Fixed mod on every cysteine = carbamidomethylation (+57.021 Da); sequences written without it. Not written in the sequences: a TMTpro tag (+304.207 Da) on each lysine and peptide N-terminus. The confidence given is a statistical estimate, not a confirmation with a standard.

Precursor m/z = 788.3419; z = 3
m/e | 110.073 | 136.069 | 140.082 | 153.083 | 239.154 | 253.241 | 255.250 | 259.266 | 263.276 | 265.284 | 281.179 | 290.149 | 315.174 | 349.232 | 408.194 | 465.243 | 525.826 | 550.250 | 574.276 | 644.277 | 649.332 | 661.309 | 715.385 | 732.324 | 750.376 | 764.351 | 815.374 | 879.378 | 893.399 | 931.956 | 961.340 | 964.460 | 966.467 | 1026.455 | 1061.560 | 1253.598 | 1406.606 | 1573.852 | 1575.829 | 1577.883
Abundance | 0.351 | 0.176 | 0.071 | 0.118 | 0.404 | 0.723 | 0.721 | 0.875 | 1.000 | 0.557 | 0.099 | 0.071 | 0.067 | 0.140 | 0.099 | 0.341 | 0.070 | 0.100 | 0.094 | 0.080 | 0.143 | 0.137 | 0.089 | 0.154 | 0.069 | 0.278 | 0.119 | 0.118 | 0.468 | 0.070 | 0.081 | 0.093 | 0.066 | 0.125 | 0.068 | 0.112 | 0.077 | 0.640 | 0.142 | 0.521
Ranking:
1. CPSDECGAGVFM[+15.9949]ASHFDR	almost certain, 99%
Mods: oxidation on M12; Chemical formula: C92[13C]7H148N26[15N]2O33S3; Theoretical neutral mass: 2362.0101 Da; Explained intensity: 24%; Backbone bonds with an ion: 10 of 17; Observed mass: 2362.004 Da; Residues the ladder does not order: P2-S3, C6-G7, A8-V10, M12-A13, H15-F16, D17-R18
Ions assigned:
| m/z | ion |
|---|---|
| 290.149 | y2 |
| 574.276 | y4 |
| 661.309 | y5 |
| 879.378 | y7 |
| 1026.455 | y8 |
| 1253.598 | y11 |
| 465.243 | b1 |
| 649.332 | b3 |
| 764.351 | b4 |
| 893.399 | b5 |
| 644.277 | y5-17 |
| 110.073 | immonium H |

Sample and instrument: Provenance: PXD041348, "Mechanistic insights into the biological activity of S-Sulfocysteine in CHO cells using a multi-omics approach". The sample is from Cricetulus griseus. Recorded for this sample: run type: fraction series; strain: CHO-K1 GS; material: cells; extract: tryptic peptides, high pH reversed-phase fraction; fraction: fraction 2. Digest: trypsin. The instrument was timsTOF Pro.